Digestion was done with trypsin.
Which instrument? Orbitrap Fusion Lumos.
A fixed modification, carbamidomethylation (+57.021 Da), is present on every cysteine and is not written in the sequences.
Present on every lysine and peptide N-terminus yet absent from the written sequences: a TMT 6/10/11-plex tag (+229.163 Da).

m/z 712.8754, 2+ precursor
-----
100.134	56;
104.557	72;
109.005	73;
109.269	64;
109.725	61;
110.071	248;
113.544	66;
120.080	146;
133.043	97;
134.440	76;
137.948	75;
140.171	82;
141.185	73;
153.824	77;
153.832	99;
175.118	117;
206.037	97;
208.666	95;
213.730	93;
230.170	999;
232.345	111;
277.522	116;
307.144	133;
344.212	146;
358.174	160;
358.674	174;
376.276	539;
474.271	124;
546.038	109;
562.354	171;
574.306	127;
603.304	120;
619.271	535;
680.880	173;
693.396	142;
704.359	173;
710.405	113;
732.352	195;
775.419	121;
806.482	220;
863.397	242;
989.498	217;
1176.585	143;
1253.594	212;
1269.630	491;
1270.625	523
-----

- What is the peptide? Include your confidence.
  NCDLMWK, 99%

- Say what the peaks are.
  [(133.04, "C(cam) immonium"), (230.17, "whole tag"), (344.21, "b(1)"), (376.28, "y(1)"), (562.35, "y(2)"), (619.27, "b(3)"), (693.40, "y(3)"), (704.36, "parent-NH3++"), (732.35, "b(4)"), (806.48, "y(4)"), (863.40, "b(5)")]

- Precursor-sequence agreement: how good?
  The computed m/z is 712.8752; the error is therefore +0.3 ppm.

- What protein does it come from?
  Dihydropteridine reductase (QDPR, A0ABI7Z0V0), residues 101 to 107.

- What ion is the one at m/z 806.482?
  m/z 806.482 is labelled y(4), which refers to the last 4 residues (LMWK), charge 1+.